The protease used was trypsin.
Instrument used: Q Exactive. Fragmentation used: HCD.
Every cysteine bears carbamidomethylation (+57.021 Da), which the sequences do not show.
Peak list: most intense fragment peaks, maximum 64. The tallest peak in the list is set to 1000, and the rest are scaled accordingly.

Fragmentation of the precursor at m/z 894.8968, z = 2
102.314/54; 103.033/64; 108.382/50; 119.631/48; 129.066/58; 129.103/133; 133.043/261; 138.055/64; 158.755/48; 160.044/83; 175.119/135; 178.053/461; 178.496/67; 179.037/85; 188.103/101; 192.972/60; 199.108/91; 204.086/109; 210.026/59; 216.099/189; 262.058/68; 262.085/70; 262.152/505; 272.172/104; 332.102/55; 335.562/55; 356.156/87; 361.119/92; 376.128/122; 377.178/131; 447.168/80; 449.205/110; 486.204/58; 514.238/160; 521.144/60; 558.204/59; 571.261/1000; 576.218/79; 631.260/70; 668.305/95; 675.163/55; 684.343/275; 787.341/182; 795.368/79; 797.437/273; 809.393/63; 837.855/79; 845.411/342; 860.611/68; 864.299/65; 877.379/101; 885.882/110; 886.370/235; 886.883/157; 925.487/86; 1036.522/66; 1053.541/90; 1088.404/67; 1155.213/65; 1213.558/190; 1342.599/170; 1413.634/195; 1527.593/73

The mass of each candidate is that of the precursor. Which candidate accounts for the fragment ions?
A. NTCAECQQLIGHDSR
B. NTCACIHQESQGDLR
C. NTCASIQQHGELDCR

Choose A, NTCAECQQLIGHDSR.

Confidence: 0.99
Fragment assignments:
- 133.043: imm C(cam)
- 175.119: y1
- 188.103: a2
- 216.099: b2
- 262.085: int. TC
- 262.152: y2
- 361.119: int. CAE
- 376.128: b3
- 377.178: y3
- 447.168: b4
- 514.238: y4
- 558.204: b5-H2O
- 571.261: y5
- 576.218: b5
- 684.343: y6
- 787.341: y13++
- 797.437: y7
- 837.855: y14++
- 864.299: b7
- 885.882: prec-H2O++
- 886.370: prec-NH3++
- 925.487: y8
- 1036.522: y9-NH3
- 1053.541: y9
- 1088.404: b9-NH3
- 1213.558: y10
- 1342.599: y11
- 1413.634: y12